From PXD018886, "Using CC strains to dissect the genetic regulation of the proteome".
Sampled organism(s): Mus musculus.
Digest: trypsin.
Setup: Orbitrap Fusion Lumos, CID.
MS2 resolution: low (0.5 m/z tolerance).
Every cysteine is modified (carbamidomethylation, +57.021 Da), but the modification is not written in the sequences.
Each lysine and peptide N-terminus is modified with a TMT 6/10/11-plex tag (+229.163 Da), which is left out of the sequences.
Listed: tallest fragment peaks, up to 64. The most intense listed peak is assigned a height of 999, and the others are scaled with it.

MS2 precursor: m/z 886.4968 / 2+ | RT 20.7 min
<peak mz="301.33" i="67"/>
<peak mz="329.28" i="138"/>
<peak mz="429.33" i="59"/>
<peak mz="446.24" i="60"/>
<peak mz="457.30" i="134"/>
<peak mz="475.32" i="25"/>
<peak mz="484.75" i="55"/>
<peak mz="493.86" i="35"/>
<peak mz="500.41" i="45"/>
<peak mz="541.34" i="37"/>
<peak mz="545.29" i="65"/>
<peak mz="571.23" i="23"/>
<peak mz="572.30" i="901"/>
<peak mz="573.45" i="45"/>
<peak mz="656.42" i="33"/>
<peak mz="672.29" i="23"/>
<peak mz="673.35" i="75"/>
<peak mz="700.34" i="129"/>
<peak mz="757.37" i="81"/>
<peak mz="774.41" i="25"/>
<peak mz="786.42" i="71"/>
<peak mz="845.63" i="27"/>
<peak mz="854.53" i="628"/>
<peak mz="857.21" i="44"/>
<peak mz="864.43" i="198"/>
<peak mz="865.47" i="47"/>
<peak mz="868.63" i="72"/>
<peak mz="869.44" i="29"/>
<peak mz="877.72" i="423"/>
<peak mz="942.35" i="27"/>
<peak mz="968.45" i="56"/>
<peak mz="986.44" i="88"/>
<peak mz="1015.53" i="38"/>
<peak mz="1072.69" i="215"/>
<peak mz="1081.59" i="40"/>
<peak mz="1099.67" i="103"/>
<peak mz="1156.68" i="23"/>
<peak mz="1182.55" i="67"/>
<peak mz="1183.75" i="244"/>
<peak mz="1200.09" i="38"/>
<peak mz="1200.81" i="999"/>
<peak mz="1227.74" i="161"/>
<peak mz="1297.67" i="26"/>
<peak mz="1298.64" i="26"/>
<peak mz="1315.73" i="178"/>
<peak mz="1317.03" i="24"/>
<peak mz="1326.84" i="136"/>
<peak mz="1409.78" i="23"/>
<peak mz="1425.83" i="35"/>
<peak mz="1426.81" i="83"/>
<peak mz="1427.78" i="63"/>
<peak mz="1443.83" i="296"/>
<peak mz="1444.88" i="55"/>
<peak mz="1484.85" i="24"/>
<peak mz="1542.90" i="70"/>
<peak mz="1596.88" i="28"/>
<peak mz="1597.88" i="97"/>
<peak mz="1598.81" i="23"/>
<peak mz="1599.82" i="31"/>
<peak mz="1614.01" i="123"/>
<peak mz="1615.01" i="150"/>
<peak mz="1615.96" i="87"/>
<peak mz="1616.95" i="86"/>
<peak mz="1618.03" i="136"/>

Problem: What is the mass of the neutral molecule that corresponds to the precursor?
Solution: Computed: 1770.979 Da. Method: (m/z − 1.00728) × 2.

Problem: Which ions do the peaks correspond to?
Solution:
446.24: y4
545.29: y5
673.35: y6
786.42: y7
1015.53: y9
1072.69: y10
1200.81: y11
1315.73: y12
1443.83: y13
329.28: b1
457.30: b2
572.30: b3
700.34: b4
757.37: b5
986.44: b7
1099.67: b8
1227.74: b9
1326.84: b10
1484.85: b12
1597.88: b13
656.42: y6-NH3
1182.55: y11-H2O
1183.75: y11-NH3
1297.67: y12-H2O
1425.83: y13-H2O
1426.81: y13-NH3
868.63: b6-NH3
968.45: b7-H2O
1081.59: b8-H2O
1409.78: b11-H2O
301.33: a1
672.29: a4
877.72: parent-H2O++
573.45: b3 isotope
1444.88: y13 isotope
1598.81: b13 isotope

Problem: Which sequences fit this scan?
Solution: VQDQGQTLQVTGLR
Confidence in the match: 99%
Lower-ranked matches: none